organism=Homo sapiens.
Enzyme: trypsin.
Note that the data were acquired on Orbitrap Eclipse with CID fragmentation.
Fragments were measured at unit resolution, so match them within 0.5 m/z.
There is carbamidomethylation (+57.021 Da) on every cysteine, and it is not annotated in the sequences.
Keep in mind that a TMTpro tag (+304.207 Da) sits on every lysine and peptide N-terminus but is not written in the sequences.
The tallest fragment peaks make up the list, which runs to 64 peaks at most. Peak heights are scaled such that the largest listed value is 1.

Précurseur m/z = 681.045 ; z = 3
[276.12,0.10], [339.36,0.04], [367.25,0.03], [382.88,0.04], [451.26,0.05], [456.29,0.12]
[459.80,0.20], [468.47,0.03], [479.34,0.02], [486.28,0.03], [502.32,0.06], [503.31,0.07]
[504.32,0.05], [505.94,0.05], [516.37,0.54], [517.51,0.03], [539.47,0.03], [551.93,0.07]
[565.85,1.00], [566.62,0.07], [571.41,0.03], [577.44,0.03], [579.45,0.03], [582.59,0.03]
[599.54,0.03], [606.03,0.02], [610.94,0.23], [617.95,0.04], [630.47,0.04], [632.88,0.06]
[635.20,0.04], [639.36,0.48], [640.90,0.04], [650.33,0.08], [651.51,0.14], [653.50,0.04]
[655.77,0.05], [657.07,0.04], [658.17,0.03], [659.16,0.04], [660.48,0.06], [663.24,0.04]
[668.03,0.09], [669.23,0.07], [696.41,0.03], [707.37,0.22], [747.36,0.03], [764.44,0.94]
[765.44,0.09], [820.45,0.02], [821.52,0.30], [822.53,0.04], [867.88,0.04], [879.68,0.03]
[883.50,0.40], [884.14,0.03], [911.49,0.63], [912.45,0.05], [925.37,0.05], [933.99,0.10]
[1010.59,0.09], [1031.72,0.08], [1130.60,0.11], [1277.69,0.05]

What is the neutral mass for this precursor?
Applying (m/z − 1.00728) × 3 yields 2040.113 Da.

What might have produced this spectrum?
  AQFIGPLVFGGM[+15.9949]NLTR 0.99

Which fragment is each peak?
276.12,y2
456.29,y8²⁺
459.80,b6²⁺
503.31,y4
505.94,y9²⁺
516.37,b7²⁺
565.85,b8²⁺
610.94,y11²⁺
639.36,y12²⁺ or b9²⁺
650.33,y5
651.51,b3
668.03,b10²⁺
707.37,y6
764.44,y7
765.44,y7 13C
821.52,b5
822.53,b5 13C
883.50,b14²⁺
911.49,y8
912.45,y8 13C
933.99,b15²⁺
1010.59,y9
1031.72,b7
1130.60,b8

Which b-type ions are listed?
b3, b5, b6, b7, b8, b10, b14 and b15.

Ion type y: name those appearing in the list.
y2, y4, y5, y6, y7, y8, y9 and y11.

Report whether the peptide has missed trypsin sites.
None were missed.